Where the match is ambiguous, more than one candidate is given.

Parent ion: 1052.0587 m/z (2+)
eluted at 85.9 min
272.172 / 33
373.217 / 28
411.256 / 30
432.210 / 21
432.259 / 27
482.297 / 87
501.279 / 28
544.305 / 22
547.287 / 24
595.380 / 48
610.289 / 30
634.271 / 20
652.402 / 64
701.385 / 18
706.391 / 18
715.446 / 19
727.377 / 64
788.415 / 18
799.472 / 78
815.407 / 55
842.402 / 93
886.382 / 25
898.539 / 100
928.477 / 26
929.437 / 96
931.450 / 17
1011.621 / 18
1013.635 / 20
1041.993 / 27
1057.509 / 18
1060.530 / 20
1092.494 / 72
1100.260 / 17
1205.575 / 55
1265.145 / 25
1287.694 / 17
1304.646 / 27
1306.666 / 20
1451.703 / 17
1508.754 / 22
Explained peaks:
272.172 → y2+
373.217 → y3+
501.279 → y4+
727.377 → y6+
842.402 → y7+
929.437 → y8+
1092.494 → y9+
1205.575 → y10+
1304.646 → y11+
1451.703 → y12+
1508.754 → y13+
411.256 → b4+
482.297 → b5+
595.380 → b6+
652.402 → b7+
799.472 → b8+
898.539 → b9+
1011.621 → b10+
Proposed peptide: [Delta:H(2)C(2)]-TAVLALGFVLYSDPEQTPR - probable
Modified residues: an acetaldehyde adduct on the N-terminus; Monoisotopic mass: 2102.1048 Da; Intensity explained: 66%; Cleavages seen: 13 of 18; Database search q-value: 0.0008; Observed mass: 2102.103 Da

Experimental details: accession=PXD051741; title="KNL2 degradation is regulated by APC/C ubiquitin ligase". The sample was prepared from Arabidopsis thaliana. Experimental condition: extract: IgG bead affinity purification, in-gel tryptic digest. Digest: trypsin. These spectra were measured on maXis.